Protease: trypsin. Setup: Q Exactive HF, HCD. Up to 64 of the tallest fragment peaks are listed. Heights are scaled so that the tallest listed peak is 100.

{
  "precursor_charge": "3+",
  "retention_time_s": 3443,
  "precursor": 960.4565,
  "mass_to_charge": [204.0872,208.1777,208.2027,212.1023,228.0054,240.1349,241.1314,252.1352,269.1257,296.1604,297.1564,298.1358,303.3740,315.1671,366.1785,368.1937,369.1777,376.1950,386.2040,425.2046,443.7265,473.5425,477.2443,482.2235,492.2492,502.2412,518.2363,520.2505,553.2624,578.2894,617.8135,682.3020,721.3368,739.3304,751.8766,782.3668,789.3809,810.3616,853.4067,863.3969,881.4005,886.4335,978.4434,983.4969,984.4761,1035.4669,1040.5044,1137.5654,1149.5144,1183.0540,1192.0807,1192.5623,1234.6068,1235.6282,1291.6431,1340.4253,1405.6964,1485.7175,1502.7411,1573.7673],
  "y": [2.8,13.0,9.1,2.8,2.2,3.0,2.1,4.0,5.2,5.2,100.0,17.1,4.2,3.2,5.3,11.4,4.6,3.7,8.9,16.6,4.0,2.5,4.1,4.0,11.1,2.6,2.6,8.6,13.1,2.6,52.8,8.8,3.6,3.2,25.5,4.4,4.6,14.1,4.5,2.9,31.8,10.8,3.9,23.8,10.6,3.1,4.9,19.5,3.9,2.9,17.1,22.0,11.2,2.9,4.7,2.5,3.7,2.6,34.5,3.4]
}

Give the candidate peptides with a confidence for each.
* [Acetyl]-SAPAQPPTEGAEGAAPGGGPPGPPPNTTSNR 0.99

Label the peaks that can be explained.
212.10 internal PN
240.13 internal APA
252.14 internal GPP
269.13 internal PGGG
296.16 internal PPT
297.16 internal PAQ
298.14 b3
366.18 internal PGGGP
368.19 internal APAQ
369.18 b4
376.20 y3
425.20 internal PPTE
443.73 y8²⁺
477.24 y4
482.22 internal PPTEG
492.25 y9²⁺
553.26 internal PPTEGA
578.29 y5
617.81 y12²⁺
751.88 y16²⁺
789.38 y7
886.43 y8
978.44 b10
983.50 y9
1035.47 y23-H2O²⁺
1040.50 y10
1137.57 y11
1183.05 y26-H2O²⁺
1192.08 y26²⁺
1234.61 y12
1291.64 y13
1405.70 y15
1485.72 y16-NH3
1502.74 y16
1573.77 y17

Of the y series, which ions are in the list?
y3, y4, y5, y7, y8, y9, y10, y11, y12, y13, y15, y16, y17 and y26.